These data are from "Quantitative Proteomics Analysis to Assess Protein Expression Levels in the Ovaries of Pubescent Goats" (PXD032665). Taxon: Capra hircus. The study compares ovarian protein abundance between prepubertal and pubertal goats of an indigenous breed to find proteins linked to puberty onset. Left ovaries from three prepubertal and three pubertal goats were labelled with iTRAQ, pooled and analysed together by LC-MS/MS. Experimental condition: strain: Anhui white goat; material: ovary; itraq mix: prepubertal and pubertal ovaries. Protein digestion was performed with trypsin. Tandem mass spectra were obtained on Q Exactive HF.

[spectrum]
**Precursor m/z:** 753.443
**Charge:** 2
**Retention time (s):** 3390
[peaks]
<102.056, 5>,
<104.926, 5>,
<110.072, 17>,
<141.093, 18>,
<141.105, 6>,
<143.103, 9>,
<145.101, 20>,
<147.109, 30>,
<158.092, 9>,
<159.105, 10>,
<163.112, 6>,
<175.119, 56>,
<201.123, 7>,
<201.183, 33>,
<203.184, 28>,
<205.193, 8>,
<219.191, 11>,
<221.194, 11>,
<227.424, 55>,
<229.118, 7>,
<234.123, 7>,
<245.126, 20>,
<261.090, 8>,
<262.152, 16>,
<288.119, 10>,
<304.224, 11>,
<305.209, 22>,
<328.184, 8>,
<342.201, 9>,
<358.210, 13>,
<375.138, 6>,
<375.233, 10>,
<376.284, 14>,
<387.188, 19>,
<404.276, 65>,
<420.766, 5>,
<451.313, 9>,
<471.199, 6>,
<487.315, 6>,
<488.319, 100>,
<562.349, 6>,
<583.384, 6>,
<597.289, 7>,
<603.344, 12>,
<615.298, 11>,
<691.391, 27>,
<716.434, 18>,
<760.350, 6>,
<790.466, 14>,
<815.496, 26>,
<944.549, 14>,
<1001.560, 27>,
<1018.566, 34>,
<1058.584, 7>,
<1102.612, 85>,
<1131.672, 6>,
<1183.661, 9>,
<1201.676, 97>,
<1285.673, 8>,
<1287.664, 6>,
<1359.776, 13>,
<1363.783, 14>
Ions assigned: 175.119 y1 +R | 262.152 y2 +S | 375.233 y3 +L | 488.319 y4 +I | 603.344 y5 +D | 716.434 y6 +L | 815.496 y7 +V | 944.549 y8 +E | 1001.560 y9 +G | 1102.612 y10 +T | 404.276 b1 +(+304.21)-V | 562.349 b3 +TG | 691.391 b4 +E | 790.466 b5 +V | 1018.566 b7 +LD | 1131.672 b8 +I | 158.092 y1-NH3 | 245.126 y2-NH3 | 358.210 y3-NH3 | 487.315 b2-H2O | 376.284 a1 | 201.123 internal LS | 229.118 internal EV | 288.119 internal TGE | 328.184 internal VLD | 342.201 internal EVL | 387.188 internal TGEV | 102.056 E immonium
Best hit: (+304.21)-VTGEVLDILSR 0.99
Mods: an iTRAQ 8-plex tag on the N-terminus | Elemental formula: C59[13C]7H116N17[15N]O21 | Explained intensity: 55% | Cleavages seen: 10 of 10 | Source protein: Flotillin (FLOT1, A0A8C2R548) | Position in protein: 498-508 | Residues whose order the peaks leave open: none